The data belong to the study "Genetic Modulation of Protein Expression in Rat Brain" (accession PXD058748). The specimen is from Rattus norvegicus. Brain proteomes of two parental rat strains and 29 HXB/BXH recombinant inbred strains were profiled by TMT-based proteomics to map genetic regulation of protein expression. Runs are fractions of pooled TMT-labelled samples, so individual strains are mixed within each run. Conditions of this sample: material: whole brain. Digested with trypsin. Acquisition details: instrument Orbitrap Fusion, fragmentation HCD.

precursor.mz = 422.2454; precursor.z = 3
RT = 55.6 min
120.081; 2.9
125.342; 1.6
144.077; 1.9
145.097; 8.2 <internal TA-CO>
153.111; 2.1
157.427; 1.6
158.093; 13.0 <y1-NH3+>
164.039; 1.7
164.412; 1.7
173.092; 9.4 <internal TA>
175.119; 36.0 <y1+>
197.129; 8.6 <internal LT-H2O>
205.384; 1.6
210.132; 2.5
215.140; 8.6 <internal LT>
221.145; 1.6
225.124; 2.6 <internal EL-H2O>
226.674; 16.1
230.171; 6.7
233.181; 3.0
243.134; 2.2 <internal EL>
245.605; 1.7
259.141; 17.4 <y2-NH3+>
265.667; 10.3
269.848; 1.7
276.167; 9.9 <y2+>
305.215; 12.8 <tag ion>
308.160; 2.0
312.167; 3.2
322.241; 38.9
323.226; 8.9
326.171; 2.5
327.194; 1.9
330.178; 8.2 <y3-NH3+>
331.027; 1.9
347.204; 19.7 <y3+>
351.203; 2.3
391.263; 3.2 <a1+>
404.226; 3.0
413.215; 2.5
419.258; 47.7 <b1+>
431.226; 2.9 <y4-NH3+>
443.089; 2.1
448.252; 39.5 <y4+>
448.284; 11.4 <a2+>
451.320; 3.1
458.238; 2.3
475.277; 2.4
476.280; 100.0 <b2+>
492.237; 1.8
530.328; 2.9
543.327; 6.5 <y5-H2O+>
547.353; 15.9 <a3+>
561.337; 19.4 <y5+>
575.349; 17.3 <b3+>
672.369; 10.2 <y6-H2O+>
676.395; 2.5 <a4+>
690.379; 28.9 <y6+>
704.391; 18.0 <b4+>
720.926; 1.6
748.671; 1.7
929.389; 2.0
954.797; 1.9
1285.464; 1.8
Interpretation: [+304.2071]-NGVELTATR (99%)
Mods: a TMTpro tag on the N-terminus
Monoisotopic mass: 1263.7108 Da
Explained intensity: 76%
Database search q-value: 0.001
From protein: Neuroplastin (Nptn, P97546)
Location: 186-194
Organism: Rattus norvegicus
Neutral mass: 1263.714 Da
Order not shown by the fragments: none